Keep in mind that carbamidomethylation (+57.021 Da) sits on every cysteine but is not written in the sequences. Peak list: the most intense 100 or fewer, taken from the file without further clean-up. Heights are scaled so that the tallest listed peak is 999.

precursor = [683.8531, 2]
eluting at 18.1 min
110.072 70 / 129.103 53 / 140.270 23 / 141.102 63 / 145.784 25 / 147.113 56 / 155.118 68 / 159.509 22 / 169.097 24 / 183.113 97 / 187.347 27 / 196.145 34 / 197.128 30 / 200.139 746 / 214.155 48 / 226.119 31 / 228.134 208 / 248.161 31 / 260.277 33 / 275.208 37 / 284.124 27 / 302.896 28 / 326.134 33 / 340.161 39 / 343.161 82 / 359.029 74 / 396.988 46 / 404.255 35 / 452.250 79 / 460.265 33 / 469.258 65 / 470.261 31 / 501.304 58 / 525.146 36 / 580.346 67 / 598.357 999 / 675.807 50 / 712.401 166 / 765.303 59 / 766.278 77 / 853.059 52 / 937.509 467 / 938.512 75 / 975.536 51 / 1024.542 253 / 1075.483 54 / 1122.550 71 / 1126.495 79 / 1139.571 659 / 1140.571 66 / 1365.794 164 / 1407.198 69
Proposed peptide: NIDSPQNPPEKK, very strong
Mods: none
Chemical formula: C58H95N17O21
Cleavages seen: 9 of 11
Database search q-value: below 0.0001
Measured neutral mass: 1365.692 Da
Assigned peaks: 147.113 [y1] | 275.208 [y2] | 404.255 [y3] | 501.304 [y4] | 598.357 [y5] | 712.401 [y6] | 937.509 [y8] | 469.258 [y8++] | 1024.542 [y9] | 1139.571 [y10] | 228.134 [b2] | 343.161 [b3] | 129.103 [y1-H2O] | 580.346 [y5-H2O] | 1122.550 [y10-NH3] | 326.134 [b3-NH3] | 200.139 [a2] | 226.119 [internal PQ] | 340.161 [internal PQN] | 452.250 [internal PPEK] | 938.512 [y8 isotope] | 1140.571 [y10 isotope]

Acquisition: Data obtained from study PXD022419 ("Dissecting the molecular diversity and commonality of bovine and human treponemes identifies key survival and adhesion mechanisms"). Conditions of this sample: organism: Treponema phagedenis; material: cell pellet. The sample was digested using trypsin. The mass spectrometer was Q Exactive.